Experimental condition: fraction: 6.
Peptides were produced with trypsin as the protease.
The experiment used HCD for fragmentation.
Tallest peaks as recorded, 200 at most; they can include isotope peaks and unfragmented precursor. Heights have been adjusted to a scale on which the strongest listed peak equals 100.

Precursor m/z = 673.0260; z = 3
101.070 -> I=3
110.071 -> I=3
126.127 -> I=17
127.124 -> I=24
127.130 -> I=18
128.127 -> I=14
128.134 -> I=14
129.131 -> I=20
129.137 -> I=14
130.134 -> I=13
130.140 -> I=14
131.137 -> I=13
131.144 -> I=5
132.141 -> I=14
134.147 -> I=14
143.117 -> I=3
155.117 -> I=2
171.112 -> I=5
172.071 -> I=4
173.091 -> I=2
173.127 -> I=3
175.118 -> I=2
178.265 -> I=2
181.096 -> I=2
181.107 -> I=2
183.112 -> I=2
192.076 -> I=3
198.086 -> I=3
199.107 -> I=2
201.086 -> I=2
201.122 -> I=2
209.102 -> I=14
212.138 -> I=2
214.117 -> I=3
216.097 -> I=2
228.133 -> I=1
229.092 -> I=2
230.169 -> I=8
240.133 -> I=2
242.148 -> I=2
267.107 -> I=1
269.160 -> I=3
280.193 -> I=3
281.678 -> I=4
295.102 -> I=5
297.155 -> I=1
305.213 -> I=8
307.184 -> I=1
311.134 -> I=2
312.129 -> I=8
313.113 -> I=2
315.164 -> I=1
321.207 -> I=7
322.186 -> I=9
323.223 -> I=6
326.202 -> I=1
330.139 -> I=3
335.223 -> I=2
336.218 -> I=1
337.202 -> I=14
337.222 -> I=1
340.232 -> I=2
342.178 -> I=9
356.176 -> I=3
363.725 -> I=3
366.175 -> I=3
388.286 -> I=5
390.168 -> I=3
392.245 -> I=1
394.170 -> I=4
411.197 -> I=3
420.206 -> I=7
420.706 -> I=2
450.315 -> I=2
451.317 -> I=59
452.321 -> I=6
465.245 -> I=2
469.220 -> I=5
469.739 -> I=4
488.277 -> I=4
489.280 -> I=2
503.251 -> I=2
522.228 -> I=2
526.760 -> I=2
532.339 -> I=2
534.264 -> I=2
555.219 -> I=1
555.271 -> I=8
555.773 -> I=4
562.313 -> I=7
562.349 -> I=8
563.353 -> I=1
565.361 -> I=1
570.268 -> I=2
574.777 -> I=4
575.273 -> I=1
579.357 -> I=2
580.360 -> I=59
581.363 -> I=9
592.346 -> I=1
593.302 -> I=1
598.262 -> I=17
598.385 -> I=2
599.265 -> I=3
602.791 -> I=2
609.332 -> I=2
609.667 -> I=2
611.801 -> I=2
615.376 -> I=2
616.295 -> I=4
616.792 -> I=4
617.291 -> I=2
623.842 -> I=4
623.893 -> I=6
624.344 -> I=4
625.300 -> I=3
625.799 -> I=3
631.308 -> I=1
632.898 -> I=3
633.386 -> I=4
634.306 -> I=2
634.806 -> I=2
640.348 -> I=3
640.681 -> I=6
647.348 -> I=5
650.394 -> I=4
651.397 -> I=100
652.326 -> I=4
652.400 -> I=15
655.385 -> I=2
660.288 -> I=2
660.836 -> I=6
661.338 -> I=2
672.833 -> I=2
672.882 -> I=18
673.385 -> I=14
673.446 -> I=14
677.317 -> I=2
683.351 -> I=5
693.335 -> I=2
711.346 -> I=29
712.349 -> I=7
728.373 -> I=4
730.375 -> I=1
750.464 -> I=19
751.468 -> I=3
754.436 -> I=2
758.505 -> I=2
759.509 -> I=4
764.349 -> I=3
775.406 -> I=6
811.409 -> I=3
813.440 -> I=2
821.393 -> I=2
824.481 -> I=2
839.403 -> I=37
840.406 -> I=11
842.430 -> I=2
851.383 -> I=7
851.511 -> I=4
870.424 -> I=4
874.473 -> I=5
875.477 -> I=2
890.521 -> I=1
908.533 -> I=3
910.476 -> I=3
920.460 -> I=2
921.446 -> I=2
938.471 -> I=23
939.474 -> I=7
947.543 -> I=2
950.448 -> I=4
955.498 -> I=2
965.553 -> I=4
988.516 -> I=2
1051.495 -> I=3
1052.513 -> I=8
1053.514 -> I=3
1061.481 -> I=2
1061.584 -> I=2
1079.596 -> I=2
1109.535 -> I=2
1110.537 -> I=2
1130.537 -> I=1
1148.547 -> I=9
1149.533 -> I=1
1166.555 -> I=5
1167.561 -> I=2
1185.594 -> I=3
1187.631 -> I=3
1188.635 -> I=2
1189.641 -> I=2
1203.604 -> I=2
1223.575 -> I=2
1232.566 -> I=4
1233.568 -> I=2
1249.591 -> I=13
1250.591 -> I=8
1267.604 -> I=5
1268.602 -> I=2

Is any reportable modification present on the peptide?
Yes, modified as follows: oxidation on M4 and a TMTpro tag on K16.

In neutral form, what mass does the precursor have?
It comes to 2016.056 Da, via (m/z − 1.00728) × 3.

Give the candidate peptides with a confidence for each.
AHLM(ox)EIQVNGGTVAEK(tmtpro) - very high

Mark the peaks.
immonium Q: 101.070
immonium H: 110.071
reporter ion: 126.127
reporter ion: 127.124
reporter ion: 127.130
reporter ion: 128.127
reporter ion: 128.134
reporter ion: 129.131
reporter ion: 129.137
reporter ion: 130.134
reporter ion: 130.140
reporter ion: 131.137
reporter ion: 131.144
reporter ion: 132.141
reporter ion: 134.147
int VA-CO: 143.117
int VA: 171.112
int NG: 172.071
int AE-CO: 173.091
int TV-CO: 173.127
a(2): 181.107
int TV-H2O: 183.112
int GGT-H2O: 198.086
int AE: 201.086
int TV: 201.122
b(2): 209.102
int VN: 214.117
int GGT: 216.097
int QV: 228.133
int NGG: 229.092
int IQ: 242.148
y(2)-H2O^2: 281.678
tag ion: 305.213
int GGTV: 315.164
b(3): 322.186
y(3)^2: 326.202
int NGGT: 330.139
int QVN: 342.178
b(6)^2: 356.176
int LM(ox)E: 390.168
b(7)-H2O^2: 411.197
b(7)^2: 420.206
b(7)^2 isotope: 420.706
y(1): 451.317
y(1) isotope: 452.321
b(4): 469.220
b(8)^2: 469.739
int LM(ox)EI: 503.251
b(9)^2: 526.760
b(5)-CH4SO: 534.264
b(10)^2: 555.271
b(10)^2 isotope: 555.773
y(2)-H2O: 562.349
y(2)-H2O isotope: 563.353
a(5): 570.268
b(11)-H2O^2: 574.777
y(2): 580.360
y(2) isotope: 581.363
b(5): 598.262
b(5) isotope: 599.265
b(12)-H2O^2: 625.300
b(12)-H2O^2 isotope: 625.799
y(3)-H2O: 633.386
b(12)^2: 634.306
b(12)^2 isotope: 634.806
b(6)-CH4SO: 647.348
y(3): 651.397
y(3) isotope: 652.400
a(6): 683.351
b(6)-H2O: 693.335
b(6): 711.346
b(6) isotope: 712.349
y(4): 750.464
y(4) isotope: 751.468
b(7)-CH4SO: 775.406
a(7): 811.409
b(7)-H2O: 821.393
b(7): 839.403
b(7) isotope: 840.406
y(5): 851.511
b(8)-CH4SO: 874.473
b(8)-CH4SO isotope: 875.477
y(6)-H2O: 890.521
y(6): 908.533
a(8): 910.476
b(8)-H2O: 920.460
b(8)-NH3: 921.446
b(8): 938.471
b(8) isotope: 939.474
y(7)-H2O: 947.543
y(7): 965.553
b(9)-CH4SO: 988.516
b(9): 1052.513
b(9) isotope: 1053.514
y(8)-H2O: 1061.584
y(8): 1079.596
b(10): 1109.535
b(10) isotope: 1110.537
b(11)-H2O: 1148.547
b(11)-NH3: 1149.533
b(11): 1166.555
b(11) isotope: 1167.561
b(12)-CH4SO: 1203.604
b(12)-H2O: 1249.591
b(12)-H2O isotope: 1250.591
b(12): 1267.604
b(12) isotope: 1268.602

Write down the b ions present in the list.
b2, b3, b4, b5, b6, b7, b8, b9, b10, b11 and b12.

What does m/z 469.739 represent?
Ion b(8)^2 is the peak at m/z 469.739: the first 8 residues (AHLMEIQV), charge 2+.

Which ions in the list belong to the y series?
y1, y2, y3, y4, y5, y6, y7 and y8.

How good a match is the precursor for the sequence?
The m/z should be 673.0284 in theory, so the error is -3.6 ppm.